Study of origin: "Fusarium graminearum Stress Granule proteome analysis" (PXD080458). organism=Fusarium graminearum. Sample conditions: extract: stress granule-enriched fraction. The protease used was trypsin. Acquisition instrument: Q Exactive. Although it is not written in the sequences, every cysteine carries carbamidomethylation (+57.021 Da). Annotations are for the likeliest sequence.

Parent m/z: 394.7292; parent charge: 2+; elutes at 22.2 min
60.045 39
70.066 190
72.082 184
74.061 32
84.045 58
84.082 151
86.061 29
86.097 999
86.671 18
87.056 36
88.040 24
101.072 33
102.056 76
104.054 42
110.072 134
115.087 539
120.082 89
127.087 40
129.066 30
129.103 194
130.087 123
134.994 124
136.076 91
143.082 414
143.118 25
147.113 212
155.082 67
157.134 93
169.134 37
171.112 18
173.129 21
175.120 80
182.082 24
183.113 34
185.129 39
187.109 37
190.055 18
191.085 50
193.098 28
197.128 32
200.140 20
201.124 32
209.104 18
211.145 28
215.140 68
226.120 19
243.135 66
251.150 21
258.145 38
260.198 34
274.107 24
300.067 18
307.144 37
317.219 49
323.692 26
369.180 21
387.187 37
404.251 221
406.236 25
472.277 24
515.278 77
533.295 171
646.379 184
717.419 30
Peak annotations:
y1 +K	147.11
y2 +L	260.20
y3 +G	317.22
y4 +S	404.25
y5 +E	533.30
y6 +L	646.38
y6(2+)	323.69
y7 +A	717.42
b2 +AA	143.08
y1-H2O	129.10
y1-NH3	130.09
y5-H2O(2+)	258.15
a2	115.09
internal GL-CO	143.12
internal AL-CO	157.13
internal GL	171.11
internal AL	185.13
internal LE-CO	215.14
internal LE	243.14
internal ESG	274.11
internal LESG	387.19
immonium S	60.05
immonium E-H2O	84.05
immonium K-NH3	84.08
immonium L/I	86.10
immonium E	102.06
Top hit: AALESGLK (0.99)
Mods: none; Molecular formula: C34H61N9O12; Intensity explained: 68%; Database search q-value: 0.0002; Taxon: Gibberella zeae